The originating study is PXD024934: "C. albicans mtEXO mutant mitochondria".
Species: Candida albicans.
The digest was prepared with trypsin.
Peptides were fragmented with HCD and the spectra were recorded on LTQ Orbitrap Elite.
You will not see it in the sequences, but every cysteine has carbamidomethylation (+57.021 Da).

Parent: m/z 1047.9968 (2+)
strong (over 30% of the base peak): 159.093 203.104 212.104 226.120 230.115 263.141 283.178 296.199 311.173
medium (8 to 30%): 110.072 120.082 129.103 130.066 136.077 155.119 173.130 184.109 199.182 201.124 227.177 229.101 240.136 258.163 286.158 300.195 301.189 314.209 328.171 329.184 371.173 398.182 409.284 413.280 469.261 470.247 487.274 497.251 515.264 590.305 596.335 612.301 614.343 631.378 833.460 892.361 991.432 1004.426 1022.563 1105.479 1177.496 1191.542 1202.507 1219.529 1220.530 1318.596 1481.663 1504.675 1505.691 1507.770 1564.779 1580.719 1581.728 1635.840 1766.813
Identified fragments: 263.14 (y(2)); 590.31 (y(5)); 1481.66 (y(12)); 1580.72 (y(13)); 1766.81 (y(14)); 230.12 (b(3)); 329.18 (b(4)); 515.26 (b(5)); 1505.69 (b(13)); 212.10 (b(3)-18); 311.17 (b(4)-18); 497.25 (b(5)-18); 301.19 (a(4)); 328.17 (PMV internal); 110.07 (imm(H)); 120.08 (imm(F)); 136.08 (imm(Y)); 159.09 (imm(W)); 1581.73 (y(13) M+1)
Ranking:
1. AGTVWVNTYNDFHPMVPF | 0.90
Modified residues: none; Chemical formula: C99H135N23O26S; Monoisotopic mass: 2093.9669 Da; Share of listed intensity explained: 42%; Protein match: Aldehyde dehydrogenase (NAD(P)(+)) (ALD5, A0A1D8PGT5); Observed mass: 2093.979 Da; Cleavage: one end was not made by the enzyme